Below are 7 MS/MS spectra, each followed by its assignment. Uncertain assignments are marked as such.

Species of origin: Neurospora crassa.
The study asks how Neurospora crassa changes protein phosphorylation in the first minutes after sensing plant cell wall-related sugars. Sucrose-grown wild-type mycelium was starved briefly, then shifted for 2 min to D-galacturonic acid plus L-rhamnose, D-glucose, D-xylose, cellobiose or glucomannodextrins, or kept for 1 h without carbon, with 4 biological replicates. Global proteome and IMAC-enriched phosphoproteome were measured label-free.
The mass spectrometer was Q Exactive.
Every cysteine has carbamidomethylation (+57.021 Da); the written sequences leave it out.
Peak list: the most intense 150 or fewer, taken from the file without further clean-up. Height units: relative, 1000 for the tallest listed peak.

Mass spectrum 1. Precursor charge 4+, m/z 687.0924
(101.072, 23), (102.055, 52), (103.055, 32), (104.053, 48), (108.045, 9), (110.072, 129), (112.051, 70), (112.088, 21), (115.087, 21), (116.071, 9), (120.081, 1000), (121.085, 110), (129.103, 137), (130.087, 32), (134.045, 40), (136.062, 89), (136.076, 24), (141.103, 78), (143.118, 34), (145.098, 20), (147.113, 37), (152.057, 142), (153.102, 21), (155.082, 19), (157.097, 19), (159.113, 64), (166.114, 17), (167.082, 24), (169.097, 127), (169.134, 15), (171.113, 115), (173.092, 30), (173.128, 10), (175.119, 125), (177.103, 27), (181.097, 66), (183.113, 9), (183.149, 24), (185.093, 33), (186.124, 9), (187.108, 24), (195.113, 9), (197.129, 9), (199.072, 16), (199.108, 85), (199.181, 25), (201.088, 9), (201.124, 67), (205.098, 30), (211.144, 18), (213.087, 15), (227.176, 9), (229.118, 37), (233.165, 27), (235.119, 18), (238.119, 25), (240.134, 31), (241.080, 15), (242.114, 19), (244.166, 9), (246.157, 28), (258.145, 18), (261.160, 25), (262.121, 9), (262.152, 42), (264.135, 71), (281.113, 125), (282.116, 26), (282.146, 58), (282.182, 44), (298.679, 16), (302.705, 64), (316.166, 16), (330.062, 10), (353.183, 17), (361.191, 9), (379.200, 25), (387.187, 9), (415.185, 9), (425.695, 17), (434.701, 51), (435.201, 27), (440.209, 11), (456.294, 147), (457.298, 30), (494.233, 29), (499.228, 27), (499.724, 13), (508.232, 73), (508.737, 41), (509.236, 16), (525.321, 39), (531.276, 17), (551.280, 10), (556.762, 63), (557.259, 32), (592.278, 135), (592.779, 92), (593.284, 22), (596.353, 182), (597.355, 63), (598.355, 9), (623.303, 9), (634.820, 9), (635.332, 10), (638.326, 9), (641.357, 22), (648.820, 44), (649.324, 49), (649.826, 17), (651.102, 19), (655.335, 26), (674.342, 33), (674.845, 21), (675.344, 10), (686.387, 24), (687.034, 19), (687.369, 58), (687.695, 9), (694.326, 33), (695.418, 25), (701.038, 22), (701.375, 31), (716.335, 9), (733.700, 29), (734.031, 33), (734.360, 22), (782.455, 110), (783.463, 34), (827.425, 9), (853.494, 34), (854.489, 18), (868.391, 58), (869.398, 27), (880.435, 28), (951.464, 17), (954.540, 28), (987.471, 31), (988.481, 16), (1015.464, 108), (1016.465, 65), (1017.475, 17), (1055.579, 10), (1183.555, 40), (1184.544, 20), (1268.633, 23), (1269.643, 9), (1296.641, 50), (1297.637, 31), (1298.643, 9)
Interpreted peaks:
  110.072 imm. H
  112.088 imm. R-NH3
  120.081 imm. F
  121.085 imm. F isotope
  143.118 internal VA-CO
  145.098 internal TA-CO
  155.082 internal TA-H2O
  159.113 a2
  169.097 b2-H2O
  171.113 internal VA
  173.092 internal TA
  175.119 y1
  183.149 internal LP-CO
  187.108 b2
  199.108 b5^3
  211.144 internal LP
  240.134 internal ASV-H2O
  246.157 y2
  258.145 internal ASV
  282.182 internal PAL
  298.679 y6-H3PO4^2
  316.166 internal AFP
  425.695 b8-H2O^2
  434.701 b8^2
  435.201 b8^2 isotope
  456.294 y4
  457.298 y4 isotope
  499.228 b9-H2O^2
  499.724 b9-H2O^2 isotope
  508.232 b9^2
  508.737 b9^2 isotope
  509.236 b9^2 2nd isotope
  525.321 y5-H3PO4
  531.276 b15^3
  556.762 b10^2
  557.259 b10^2 isotope
  592.278 b11^2
  592.779 b11^2 isotope
  593.284 b11^2 2nd isotope
  596.353 y6-H3PO4
  597.355 y6-H3PO4 isotope
  598.355 y6-H3PO4 2nd isotope
  623.303 y5
  648.820 b12^2
  649.324 b12^2 isotope
  649.826 b12^2 2nd isotope
  694.326 y6
  695.418 y7-H3PO4
  782.455 y8-H3PO4
  783.463 y8-H3PO4 isotope
  853.494 y9-H3PO4
  854.489 y9-H3PO4 isotope
  868.391 b8
  869.398 b8 isotope
  880.435 y8
  951.464 y9
  954.540 y10-H3PO4
  987.471 a9
  988.481 a9 isotope
  1015.464 b9
  1016.465 b9 isotope
  1017.475 b9 2nd isotope
  1055.579 y11-H3PO4
  1183.555 b11
  1184.544 b23-H2O^2
  1268.633 a12
  1269.643 a12 isotope
  1296.641 b12
  1297.637 b12 isotope
  1298.643 b12 2nd isotope
Best hit: SVHDRDSAFPALPTPTTASVAS[+79.9663]PLAR isolated at M+1 (prob. 99%)
PTMs: phosphorylation on S22
Calculated monoisotopic mass: 2743.3331 Da
Share of listed intensity explained: 63%

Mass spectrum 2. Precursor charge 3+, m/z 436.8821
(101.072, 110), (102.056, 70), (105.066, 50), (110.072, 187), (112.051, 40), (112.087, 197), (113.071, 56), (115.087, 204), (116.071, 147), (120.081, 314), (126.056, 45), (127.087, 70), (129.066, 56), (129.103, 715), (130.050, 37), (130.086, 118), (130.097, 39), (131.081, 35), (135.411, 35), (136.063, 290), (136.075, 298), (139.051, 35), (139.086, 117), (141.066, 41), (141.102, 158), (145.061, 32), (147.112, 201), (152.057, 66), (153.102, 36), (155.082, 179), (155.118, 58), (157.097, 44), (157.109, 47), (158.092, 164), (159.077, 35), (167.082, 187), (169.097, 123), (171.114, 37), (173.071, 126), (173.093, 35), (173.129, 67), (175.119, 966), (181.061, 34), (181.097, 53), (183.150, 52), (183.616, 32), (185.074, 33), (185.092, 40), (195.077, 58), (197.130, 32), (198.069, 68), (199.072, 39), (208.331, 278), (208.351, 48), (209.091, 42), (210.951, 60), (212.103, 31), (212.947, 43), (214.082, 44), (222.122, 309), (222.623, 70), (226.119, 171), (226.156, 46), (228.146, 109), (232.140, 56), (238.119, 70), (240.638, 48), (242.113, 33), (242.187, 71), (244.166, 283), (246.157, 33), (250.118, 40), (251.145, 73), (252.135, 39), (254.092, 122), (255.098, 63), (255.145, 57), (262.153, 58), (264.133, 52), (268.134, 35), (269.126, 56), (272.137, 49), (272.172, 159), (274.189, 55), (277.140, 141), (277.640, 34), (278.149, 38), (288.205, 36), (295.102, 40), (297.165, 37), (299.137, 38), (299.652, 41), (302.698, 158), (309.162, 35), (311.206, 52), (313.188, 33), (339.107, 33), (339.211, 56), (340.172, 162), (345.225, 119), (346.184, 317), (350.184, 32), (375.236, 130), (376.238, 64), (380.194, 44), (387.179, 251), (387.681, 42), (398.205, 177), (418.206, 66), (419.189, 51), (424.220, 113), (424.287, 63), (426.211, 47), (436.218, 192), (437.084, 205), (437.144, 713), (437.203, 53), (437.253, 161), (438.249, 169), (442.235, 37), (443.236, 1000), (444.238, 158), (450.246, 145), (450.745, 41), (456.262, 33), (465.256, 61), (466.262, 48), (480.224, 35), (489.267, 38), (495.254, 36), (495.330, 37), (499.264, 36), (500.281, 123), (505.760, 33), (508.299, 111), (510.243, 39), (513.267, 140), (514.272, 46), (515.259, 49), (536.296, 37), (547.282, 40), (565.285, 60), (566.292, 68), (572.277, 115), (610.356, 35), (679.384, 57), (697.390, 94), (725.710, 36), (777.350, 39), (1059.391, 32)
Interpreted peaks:
  112.087 imm. R-NH3
  157.109 y1-H2O
  158.092 y1-NH3
  175.119 y1
  222.122 y4^2
  222.623 y4^2 isotope
  226.119 internal APG
  242.187 b2
  269.126 internal PGN
  272.137 y2-NH3
  311.206 b3-H3PO4
  346.184 y3
  426.211 y4-NH3
  443.236 y4
  444.238 y4 isotope
  495.330 b5-H3PO4
  610.356 b6-H3PO4
  697.390 b7-H3PO4
  777.350 b7-H2O
Best hit: KLS[+79.9663]IADSAPGNR (prob. 70%) or KLSIADS[+79.9663]APGNR (prob. 30%)
These differ only in where the modification sits.

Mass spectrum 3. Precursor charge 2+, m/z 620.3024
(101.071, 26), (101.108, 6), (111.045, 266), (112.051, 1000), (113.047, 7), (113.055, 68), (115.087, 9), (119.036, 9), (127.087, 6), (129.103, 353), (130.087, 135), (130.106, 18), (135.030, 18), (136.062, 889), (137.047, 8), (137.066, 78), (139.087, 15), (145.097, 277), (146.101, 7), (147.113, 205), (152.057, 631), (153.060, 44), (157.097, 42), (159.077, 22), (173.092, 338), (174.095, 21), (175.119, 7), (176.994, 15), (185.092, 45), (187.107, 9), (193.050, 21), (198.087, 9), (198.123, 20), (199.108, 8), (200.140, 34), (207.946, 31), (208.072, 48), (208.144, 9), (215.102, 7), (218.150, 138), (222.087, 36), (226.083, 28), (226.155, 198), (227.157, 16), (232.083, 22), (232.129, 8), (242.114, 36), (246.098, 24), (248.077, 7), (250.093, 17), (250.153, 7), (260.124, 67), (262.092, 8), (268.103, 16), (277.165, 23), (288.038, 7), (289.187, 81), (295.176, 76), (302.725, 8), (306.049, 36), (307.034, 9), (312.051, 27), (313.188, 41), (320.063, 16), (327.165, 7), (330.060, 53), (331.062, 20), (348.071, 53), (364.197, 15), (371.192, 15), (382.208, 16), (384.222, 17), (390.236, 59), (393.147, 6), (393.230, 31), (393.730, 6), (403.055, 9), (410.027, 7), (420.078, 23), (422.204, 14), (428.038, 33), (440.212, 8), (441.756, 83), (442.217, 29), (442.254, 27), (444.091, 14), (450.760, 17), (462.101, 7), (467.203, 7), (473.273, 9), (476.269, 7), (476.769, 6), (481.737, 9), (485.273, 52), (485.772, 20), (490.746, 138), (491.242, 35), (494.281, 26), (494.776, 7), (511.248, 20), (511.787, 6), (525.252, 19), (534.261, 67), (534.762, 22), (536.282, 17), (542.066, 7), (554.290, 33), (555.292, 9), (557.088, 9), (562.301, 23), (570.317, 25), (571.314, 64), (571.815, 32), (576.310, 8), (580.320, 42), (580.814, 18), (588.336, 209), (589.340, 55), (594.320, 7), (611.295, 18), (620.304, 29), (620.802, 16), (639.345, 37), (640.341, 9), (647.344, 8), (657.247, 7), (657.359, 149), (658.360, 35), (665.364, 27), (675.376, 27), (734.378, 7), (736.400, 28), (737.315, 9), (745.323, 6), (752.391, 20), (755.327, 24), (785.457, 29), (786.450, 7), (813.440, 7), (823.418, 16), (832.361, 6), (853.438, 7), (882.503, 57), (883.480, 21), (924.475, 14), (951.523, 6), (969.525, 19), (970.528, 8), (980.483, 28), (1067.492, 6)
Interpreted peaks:
  101.108 imm. K
  129.103 y1-H2O
  130.087 y1-NH3
  130.106 y1-H2O isotope
  145.097 a2
  146.101 a2 isotope
  147.113 y1
  173.092 b2
  174.095 b2 isotope
  200.140 y2-H2O
  218.150 y2
  232.129 a3
  242.114 b3-H2O
  260.124 b3
  289.187 y3
  295.176 internal SPK-H2O
  313.188 internal SPK
  371.192 internal PTTA
  384.222 internal ASPK
  390.236 y4
  393.147 internal PKS[+79.9663]
  393.230 y8-H3PO4^2
  393.730 y8-H3PO4^2 isotope
  441.756 y9-H3PO4^2
  442.217 y8^2
  442.254 y9-H3PO4^2 isotope
  467.203 b9-H2O^2
  473.273 y5-H2O
  481.737 y9-H2O^2
  485.273 b5
  490.746 y9^2
  491.242 y9^2 isotope
  525.252 y10-H2O^2
  534.261 y10^2
  534.762 y10^2 isotope
  554.290 b6-H3PO4
  555.292 b6-H3PO4 isotope
  571.314 prec-H3PO4^2
  571.815 prec-H3PO4^2 isotope
  588.336 y6
  589.340 y6 isotope
  611.295 prec-H2O^2
  620.304 prec^2
  620.802 prec^2 isotope
  657.359 y7-H3PO4
  658.360 y7-H3PO4 isotope
  752.391 b8-H3PO4
  785.457 y8-H3PO4
  786.450 y8-H3PO4 isotope
  832.361 b8-H2O
  853.438 b9-H3PO4
  882.503 y9-H3PO4
  924.475 b10-H3PO4
  980.483 y9
Best hit: TASPKS[+79.9663]PTTAAK (prob. 99%)
PTMs: phosphorylation on S6
Calculated monoisotopic mass: 1238.5908 Da
Precursor error: -0.4 ppm
Share of listed intensity explained: 41%

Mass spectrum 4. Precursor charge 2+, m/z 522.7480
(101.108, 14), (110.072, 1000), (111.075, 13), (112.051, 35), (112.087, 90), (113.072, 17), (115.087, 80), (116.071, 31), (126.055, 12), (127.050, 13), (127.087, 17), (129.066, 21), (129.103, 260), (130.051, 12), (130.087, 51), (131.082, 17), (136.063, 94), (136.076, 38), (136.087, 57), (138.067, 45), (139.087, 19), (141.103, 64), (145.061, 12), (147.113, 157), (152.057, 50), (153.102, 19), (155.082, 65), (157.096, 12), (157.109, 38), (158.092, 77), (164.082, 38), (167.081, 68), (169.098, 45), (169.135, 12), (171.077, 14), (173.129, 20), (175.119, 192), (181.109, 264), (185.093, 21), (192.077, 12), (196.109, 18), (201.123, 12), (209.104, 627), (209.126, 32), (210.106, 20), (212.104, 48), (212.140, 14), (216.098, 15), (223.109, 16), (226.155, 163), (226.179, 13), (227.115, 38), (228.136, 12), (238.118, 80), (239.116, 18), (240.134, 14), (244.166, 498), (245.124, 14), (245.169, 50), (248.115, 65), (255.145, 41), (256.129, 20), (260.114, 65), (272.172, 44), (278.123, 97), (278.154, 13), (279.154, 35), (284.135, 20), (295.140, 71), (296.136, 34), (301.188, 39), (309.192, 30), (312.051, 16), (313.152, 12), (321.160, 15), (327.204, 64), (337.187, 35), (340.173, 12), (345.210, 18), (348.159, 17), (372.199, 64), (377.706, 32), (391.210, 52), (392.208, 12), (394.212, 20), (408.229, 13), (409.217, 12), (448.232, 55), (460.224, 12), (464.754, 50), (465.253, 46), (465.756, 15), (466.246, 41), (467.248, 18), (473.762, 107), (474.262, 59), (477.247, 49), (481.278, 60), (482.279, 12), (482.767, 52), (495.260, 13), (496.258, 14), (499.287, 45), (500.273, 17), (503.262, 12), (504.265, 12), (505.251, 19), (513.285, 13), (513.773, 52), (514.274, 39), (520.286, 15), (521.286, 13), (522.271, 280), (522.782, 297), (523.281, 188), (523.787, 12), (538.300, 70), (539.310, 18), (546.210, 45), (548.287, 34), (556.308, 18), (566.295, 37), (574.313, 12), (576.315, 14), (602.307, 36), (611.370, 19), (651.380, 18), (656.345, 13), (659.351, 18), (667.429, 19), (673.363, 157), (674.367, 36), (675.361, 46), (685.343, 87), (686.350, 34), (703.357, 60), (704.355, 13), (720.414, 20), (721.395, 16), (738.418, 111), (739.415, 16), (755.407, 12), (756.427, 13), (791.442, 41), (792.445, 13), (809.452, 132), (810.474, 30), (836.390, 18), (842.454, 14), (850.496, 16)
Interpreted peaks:
  101.108 imm. K
  110.072 imm. H
  111.075 imm. H isotope
  127.087 internal GP-CO
  129.103 y1-H2O
  130.087 y1-NH3
  147.113 y1
  155.082 internal GP
  181.109 a2
  209.104 b2
  210.106 b2 isotope
  212.104 internal GPG
  226.155 y2-H2O
  238.118 internal PGT-H2O
  244.166 y2
  245.169 y2 isotope
  256.129 internal PGT
  278.123 b3-H3PO4
  313.152 internal GPGT
  327.204 y3-H2O
  345.210 y3
  391.210 b4-H3PO4
  392.208 b4-H3PO4 isotope
  448.232 b5-H3PO4
  473.762 prec-H3PO4^2
  474.262 prec-H3PO4^2 isotope
  481.278 y5-H2O
  482.279 y5-H2O isotope
  499.287 y5
  538.300 y6-H2O
  539.310 y6-H2O isotope
  546.210 b5
  556.308 y6
  602.307 b7-H3PO4
  651.380 y7-H2O
  703.357 b8-H3PO4
  704.355 b8-H3PO4 isotope
  738.418 y8-H3PO4
  739.415 y8-H3PO4 isotope
  809.452 y9-H3PO4
  836.390 y8
Best hit: HAS[+79.9663]LGPGTPK (prob. 65%) or HASLGPGT[+79.9663]PK (prob. 30%)
These differ only in where the modification sits.

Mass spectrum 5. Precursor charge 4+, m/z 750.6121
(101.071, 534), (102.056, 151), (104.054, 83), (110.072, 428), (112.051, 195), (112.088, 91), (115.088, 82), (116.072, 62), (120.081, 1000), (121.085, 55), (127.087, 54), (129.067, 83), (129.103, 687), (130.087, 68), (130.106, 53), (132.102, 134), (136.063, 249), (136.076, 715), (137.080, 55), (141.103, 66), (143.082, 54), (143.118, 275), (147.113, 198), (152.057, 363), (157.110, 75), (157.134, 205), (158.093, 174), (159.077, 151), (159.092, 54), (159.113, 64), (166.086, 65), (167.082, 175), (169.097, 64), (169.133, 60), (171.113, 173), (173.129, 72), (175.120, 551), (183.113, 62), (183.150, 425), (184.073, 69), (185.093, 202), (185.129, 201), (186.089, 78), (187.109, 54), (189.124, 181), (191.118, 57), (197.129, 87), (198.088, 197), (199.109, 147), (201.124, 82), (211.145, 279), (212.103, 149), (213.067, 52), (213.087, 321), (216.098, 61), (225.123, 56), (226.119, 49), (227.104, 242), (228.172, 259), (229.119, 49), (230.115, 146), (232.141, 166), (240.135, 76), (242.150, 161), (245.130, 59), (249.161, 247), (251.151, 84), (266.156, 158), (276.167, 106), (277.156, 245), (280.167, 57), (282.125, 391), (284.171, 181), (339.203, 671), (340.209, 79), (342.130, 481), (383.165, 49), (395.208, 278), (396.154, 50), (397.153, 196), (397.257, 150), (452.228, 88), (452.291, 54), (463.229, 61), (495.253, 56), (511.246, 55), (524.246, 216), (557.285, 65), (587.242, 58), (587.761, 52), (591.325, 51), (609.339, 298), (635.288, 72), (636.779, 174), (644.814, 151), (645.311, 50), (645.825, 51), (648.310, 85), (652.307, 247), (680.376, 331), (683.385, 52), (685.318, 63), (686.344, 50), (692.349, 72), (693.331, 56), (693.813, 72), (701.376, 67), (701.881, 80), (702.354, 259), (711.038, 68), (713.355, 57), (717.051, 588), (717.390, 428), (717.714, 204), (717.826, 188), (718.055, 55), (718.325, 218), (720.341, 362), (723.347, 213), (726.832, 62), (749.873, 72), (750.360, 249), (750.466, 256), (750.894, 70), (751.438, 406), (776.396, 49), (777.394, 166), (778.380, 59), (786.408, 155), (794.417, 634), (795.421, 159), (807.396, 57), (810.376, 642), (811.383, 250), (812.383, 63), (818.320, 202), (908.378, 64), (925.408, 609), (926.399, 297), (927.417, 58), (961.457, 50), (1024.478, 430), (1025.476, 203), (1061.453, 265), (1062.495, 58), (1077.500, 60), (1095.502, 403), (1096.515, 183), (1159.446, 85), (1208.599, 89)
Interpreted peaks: nothing assigned
Best hit: none found

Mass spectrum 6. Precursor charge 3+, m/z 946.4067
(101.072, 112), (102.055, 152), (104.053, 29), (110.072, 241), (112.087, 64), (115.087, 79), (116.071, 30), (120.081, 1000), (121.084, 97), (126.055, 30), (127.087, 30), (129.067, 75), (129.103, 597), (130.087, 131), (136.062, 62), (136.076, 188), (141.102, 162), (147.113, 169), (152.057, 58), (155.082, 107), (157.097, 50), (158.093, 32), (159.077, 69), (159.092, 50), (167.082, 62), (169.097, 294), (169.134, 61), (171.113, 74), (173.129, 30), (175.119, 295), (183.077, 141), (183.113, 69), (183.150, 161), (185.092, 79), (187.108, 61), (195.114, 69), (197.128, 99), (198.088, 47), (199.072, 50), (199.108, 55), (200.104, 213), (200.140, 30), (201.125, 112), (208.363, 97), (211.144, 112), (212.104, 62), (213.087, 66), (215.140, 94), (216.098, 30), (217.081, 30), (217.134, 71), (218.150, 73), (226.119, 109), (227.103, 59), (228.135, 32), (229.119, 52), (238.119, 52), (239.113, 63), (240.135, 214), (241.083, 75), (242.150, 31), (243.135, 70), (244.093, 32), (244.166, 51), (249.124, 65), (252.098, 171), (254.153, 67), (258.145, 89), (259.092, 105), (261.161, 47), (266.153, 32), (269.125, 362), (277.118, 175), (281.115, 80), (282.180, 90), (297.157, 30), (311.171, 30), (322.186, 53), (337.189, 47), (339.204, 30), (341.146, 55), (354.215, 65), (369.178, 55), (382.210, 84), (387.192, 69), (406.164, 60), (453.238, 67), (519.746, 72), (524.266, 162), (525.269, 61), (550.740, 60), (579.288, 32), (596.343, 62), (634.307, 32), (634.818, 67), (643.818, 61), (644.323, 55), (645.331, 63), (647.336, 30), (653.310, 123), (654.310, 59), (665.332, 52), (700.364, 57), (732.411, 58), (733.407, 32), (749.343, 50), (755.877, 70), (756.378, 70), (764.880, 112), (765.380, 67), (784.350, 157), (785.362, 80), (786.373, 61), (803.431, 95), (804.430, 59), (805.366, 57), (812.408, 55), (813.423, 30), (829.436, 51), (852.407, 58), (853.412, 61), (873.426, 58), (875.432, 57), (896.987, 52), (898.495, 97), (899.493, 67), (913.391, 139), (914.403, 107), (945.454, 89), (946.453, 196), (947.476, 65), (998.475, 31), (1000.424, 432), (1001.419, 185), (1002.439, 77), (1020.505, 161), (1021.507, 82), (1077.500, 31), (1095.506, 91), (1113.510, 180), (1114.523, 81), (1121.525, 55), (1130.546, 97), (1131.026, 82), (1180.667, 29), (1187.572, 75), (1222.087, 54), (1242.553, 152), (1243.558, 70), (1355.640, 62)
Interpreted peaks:
  101.072 imm. Q
  102.055 imm. E
  104.053 imm. M
  110.072 imm. H
  112.087 imm. R-NH3
  120.081 imm. F
  121.084 imm. F isotope
  158.093 y1-NH3
  175.119 y1
  183.077 b2-NH3
  200.104 b2
  242.150 internal LAG
  269.125 b3-H3PO4
  322.186 y2
  382.210 b4-H3PO4
  524.266 y4
  525.269 y4 isotope
  653.310 y5
  654.310 y5 isotope
  749.343 b14-H3PO4^2
  784.350 y6
  785.362 y6 isotope
  786.373 y6 2nd isotope
  803.431 b8-H3PO4
  804.430 b8-H3PO4 isotope
  913.391 y7
  914.403 y7 isotope
  1000.424 y8
  1001.419 y8 isotope
  1002.439 y8 2nd isotope
  1095.506 y9-H2O
  1113.510 y9
  1114.523 y9 isotope
  1242.553 y10
  1243.558 y10 isotope
  1355.640 y11
Best hit: AQS[+79.9663]LAGHRPS[+79.9663]STELEISEMEAMFR (prob. 35%) or AQS[+79.9663]LAGHRPSS[+79.9663]TELEISEMEAMFR (prob. 30%) or AQS[+79.9663]LAGHRPSST[+79.9663]ELEISEMEAMFR (prob. 20%)
These differ only in where the modification sits.

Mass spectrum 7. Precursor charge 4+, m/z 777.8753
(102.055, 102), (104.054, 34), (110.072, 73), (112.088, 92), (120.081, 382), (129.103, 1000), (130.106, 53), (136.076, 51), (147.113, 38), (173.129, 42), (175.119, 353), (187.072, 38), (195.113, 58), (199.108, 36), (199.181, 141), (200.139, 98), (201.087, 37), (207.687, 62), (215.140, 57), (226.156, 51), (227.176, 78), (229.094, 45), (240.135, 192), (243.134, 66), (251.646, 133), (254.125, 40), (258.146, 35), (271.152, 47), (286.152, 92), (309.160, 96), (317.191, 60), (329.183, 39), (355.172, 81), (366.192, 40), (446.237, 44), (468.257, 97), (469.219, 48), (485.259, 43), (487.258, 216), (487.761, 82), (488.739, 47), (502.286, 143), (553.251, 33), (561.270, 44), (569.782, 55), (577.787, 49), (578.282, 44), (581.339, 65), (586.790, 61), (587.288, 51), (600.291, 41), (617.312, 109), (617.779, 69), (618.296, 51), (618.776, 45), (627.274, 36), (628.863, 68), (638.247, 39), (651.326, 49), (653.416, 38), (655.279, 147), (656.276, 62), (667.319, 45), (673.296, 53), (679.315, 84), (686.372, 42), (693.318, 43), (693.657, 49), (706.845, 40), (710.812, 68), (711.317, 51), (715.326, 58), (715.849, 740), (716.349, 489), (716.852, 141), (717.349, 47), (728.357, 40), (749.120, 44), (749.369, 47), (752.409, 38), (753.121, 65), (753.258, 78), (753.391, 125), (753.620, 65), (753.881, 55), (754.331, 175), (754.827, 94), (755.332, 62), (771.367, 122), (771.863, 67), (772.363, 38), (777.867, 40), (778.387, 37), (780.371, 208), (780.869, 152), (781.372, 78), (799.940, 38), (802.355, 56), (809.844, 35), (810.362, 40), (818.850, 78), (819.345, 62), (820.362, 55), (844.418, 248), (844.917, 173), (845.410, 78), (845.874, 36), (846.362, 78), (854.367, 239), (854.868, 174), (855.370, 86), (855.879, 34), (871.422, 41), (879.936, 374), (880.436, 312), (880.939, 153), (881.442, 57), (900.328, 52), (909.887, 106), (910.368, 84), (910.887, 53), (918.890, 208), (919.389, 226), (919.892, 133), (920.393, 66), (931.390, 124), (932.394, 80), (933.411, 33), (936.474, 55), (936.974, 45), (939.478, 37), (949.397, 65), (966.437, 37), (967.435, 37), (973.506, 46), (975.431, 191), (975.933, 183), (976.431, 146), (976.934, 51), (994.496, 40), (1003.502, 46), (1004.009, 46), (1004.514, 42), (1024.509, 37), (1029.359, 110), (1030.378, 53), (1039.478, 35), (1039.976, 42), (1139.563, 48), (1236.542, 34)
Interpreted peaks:
  102.055 imm. E
  112.088 imm. R-NH3
  175.119 y1
  229.094 internal GNG
  286.152 b2
  317.191 y3
  329.183 internal AKE
  355.172 b3-H3PO4
  366.192 y6^2
  446.237 y4
  468.257 b4-H3PO4
  487.258 y8^2
  487.761 y8^2 isotope
  569.782 b11-H3PO4^2
  581.339 b5-H3PO4
  651.326 a5
  667.319 y12^2
  679.315 b5
  706.845 y13-H2O^2
  715.849 y13^2
  716.349 y13^2 isotope
  716.852 y13^2 2nd isotope
  717.349 y13^2 3rd isotope
  752.409 b7-H3PO4
  753.121 prec-H3PO4^4
  771.367 y14-H2O^2
  771.863 y14-H2O^2 isotope
  772.363 y14-H2O^2 2nd isotope
  780.371 y14^2
  780.869 y14^2 isotope
  781.372 y14^2 2nd isotope
  844.418 y15^2
  844.917 y15^2 isotope
  845.410 y15^2 2nd isotope
  871.422 y16-NH3^2
  879.936 y16^2
  880.436 y16^2 isotope
  880.939 y16^2 2nd isotope
  881.442 y16^2 3rd isotope
  936.474 y17^2
  936.974 y17^2 isotope
  966.437 b18-NH3^2
  973.506 y8
  1024.509 b10-H3PO4
  1236.542 b11
Best hit: RES[+79.9663]LLGNGTNNIAKEPSSADLEREEAAR isolated at M+1 (prob. 95%)
PTMs: phosphorylation on S3
Calculated monoisotopic mass: 3106.4680 Da
Share of listed intensity explained: 39%